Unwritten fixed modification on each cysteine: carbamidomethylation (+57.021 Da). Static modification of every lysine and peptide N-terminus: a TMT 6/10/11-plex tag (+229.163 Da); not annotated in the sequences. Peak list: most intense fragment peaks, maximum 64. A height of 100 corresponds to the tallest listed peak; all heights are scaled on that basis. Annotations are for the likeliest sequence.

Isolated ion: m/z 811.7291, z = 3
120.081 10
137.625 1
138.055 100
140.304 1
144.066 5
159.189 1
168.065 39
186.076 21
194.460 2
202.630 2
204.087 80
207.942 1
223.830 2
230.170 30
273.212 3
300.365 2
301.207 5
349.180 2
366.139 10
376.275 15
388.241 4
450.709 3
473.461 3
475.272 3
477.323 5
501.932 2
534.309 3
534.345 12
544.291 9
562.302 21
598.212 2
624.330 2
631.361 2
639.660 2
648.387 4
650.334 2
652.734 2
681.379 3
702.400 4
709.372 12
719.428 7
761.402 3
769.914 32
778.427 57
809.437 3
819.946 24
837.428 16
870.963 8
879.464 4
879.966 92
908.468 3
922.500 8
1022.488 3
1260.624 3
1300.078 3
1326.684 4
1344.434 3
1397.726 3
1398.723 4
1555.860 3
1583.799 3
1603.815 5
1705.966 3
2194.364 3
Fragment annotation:
376.28: y1 +K
477.32: y2 +T
534.35: y3 +G
648.39: y4 +N
719.43: y5 +A
301.21: b1 +A
388.24: b2 +S
475.27: b3 +S
562.30: b4 +S
709.37: b5 +F
837.43: b6 +Q
908.47: b7 +A
631.36: y4-NH3
702.40: y5-NH3
544.29: b4-H2O
273.21: a1
534.31: a4
681.38: a5
809.44: a6
138.06: HexNAc fragment oxonium
144.07: HexNAc fragment oxonium
168.07: HexNAc-2H2O oxonium
186.08: HexNAc-H2O oxonium
204.09: HexNAc oxonium
366.14: HexHexNAc oxonium
778.43: Y0++
879.97: Y1++
1555.86: Y0
120.08: F immonium
230.17: whole tag
Best candidate: ASSSFQANGTK plus an N-glycan near 876 Da; its composition is open, taking the precursor as the M+1 isotope peak (prob. 0.90)
Observed mass: 2432.165 Da

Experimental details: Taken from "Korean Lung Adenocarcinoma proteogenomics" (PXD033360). Organism of origin: Homo sapiens. The sample: material: lung tissue; clinical group: never-smoker lung adenocarcinoma without EGFR or ALK alteration; extract: tryptic peptides, high-pH reversed-phase fraction, global proteome; fraction: 18. For digestion, trypsin was used. The instrument in this experiment was Q Exactive; ions were fragmented by HCD.